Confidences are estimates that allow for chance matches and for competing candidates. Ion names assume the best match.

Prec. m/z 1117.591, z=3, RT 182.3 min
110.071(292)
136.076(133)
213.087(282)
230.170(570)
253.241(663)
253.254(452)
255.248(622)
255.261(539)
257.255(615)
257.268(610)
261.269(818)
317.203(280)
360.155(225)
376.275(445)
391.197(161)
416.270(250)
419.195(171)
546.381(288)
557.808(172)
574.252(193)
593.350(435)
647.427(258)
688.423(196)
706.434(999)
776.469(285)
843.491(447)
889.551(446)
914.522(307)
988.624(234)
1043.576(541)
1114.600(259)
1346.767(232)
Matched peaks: 376.275: y1+ +K[+229.1629], 546.381: y3+ +GI, 647.427: y4+ +T, 776.469: y5+ +E, 889.551: y6+ +L, 988.624: y7+ +V, 1346.767: y10+ +TQE, 593.350: b3+ +[+229.1629]-YLS, 706.434: b4+ +I, 843.491: b5+ +H, 914.522: b6+ +A, 1043.576: b7+ +E, 1114.600: b8+ +A, 557.808: b8++, 688.423: b4-H2O+, 213.087: internal-PD, 360.155: internal-PDF, 419.195: internal-MSVT, 574.252: internal-PDFVD, 110.071: imm H, 136.076: imm Y, 230.170: cleaved tag
ID: [+229.1629]-YLSIHAEAPDFVDMSVTQEVLETGIK[+229.1629] 0.99
Theoretical neutral mass: 3349.7521 Da
Explained intensity: 60%
Cleavages seen: 13 of 25
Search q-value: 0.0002
Protein: ATP synthase subunit beta (MGAL_10B034457, A0A8B6H7T7)
Protein positions: 189-214
Species: Mytilus galloprovincialis
Observed mass: 3349.751 Da
Residues the ladder does not order: Y1-S3, P9-V16, T17-E19, G24-I25

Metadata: Sample species: Mytilus galloprovincialis. Conditions of this sample: material: oocytes; multiplexed conditions: seawater control, DMSO 1.5 M, ethylene glycol 1.5 M, each cryoprotectant with flash freezing or monitored slow freezing; fraction: 5. Digestion of the proteins employed trypsin. The experiment used LTQ Orbitrap Elite as its mass spectrometer.